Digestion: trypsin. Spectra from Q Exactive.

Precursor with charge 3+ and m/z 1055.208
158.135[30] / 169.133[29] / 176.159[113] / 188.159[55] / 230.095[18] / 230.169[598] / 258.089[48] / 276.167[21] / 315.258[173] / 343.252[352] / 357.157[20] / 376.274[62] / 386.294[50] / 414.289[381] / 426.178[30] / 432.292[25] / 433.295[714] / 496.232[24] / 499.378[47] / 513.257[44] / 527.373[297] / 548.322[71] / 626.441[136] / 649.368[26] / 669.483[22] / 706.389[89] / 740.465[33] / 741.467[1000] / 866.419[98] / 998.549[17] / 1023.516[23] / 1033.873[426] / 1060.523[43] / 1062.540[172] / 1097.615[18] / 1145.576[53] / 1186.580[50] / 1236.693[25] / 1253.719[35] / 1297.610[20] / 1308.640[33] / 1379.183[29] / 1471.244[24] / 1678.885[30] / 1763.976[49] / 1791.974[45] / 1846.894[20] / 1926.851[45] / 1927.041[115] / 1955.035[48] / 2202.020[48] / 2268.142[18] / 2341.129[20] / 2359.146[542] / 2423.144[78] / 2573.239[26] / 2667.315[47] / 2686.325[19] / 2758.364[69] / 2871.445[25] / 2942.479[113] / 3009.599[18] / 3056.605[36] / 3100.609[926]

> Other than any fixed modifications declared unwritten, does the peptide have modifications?
Reportable modification: yes; a TMT 6/10/11-plex tag on the N-terminus, carbamidomethylation on C7, carbamidomethylation on C11, oxidation on M16, carbamidomethylation on C19 and a TMT 6/10/11-plex tag on K24.

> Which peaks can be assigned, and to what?
230.095 int PC(cam)-CO, 230.169 whole tag, 258.089 int PC(cam), 315.258 a1, 343.252 b1, 357.157 int PC(cam)V, 376.274 y1, 386.294 a2, 414.289 b2, 426.178 int PC(cam)PA, 433.295 y2, 499.378 a3, 513.257 int PC(cam)VR, 527.373 b3, 548.322 y3, 626.441 b4, 649.368 y4, 706.389 y5, 741.467 b5, 866.419 y6, 998.549 b7, 1033.873 parent-CH4SO³⁺, 1062.540 y8, 1097.615 b8, 1145.576 y9-CH4SO, 1236.693 b9-NH3, 1253.719 b9, 1308.640 b21²⁺, 1678.885 b13, 1763.976 a14, 1791.974 b14, 1846.894 y15-CH4SO, 1927.041 a15, 1955.035 b15, 2359.146 y19-CH4SO, 2423.144 y19, 2573.239 y21-CH4SO, 2667.315 b22-CH4SO, 2686.325 y22-CH4SO

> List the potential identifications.
(tmt)-LAIVDPC(cam)VRPC(cam)PAIYM(ox)PVC(cam)GTDGK(tmt) 99%